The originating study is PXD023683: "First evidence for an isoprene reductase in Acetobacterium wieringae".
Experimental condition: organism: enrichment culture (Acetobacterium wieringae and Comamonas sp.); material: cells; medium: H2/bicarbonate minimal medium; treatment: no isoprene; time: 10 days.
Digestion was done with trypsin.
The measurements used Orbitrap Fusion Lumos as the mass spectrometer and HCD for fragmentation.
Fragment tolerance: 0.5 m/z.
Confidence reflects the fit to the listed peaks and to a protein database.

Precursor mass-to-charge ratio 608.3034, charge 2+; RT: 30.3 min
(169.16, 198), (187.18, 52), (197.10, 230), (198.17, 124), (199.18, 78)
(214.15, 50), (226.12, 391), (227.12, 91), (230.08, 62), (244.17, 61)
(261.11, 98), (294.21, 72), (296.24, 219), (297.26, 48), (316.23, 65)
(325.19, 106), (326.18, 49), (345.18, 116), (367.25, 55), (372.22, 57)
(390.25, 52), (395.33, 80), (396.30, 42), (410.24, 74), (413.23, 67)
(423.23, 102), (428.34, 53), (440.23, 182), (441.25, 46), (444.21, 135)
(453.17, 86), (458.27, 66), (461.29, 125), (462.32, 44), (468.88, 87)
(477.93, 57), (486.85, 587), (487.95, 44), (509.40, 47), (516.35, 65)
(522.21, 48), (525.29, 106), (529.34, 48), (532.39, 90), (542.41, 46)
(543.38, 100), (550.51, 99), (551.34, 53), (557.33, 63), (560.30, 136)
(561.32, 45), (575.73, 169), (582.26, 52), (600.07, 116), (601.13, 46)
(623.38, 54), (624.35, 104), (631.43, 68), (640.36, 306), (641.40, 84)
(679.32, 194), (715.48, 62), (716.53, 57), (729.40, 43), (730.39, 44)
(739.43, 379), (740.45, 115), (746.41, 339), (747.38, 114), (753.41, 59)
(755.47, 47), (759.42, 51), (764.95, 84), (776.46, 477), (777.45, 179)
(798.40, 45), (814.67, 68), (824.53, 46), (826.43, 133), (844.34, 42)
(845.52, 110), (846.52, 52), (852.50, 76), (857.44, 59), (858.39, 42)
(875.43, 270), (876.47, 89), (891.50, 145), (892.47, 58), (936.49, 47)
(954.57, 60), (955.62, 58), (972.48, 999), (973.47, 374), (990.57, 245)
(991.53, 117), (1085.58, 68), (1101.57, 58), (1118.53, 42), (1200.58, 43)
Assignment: PQVDPFAAENK
Chance of being right: 99%
Other candidates: -
Explained intensity: 33%
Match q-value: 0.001
Precursor neutral mass: 1214.592 Da
Specificity: one end was not made by the enzyme
Identified fragments: 486.85 y9-H2O++, 776.46 y7, 226.12 b2, 990.57 y9, 679.32 y6, 440.23 b4, 777.45 y7 M+1, 891.50 y8, 444.21 y4-NH3, 826.43 b8, 461.29 y4, 991.53 y9 M+1, 325.19 b3, 423.23 b4-NH3, 261.11 y2, 532.39 y5, 244.17 y2-NH3, 1101.57 y10-NH3, 892.47 y8 M+1, 372.22 y3-H2O, 390.25 y3, 759.42 y7-NH3, 755.47 b7, 441.25 b4 M+1, 798.40 a8, 462.32 y4 M+1, 1118.53 y10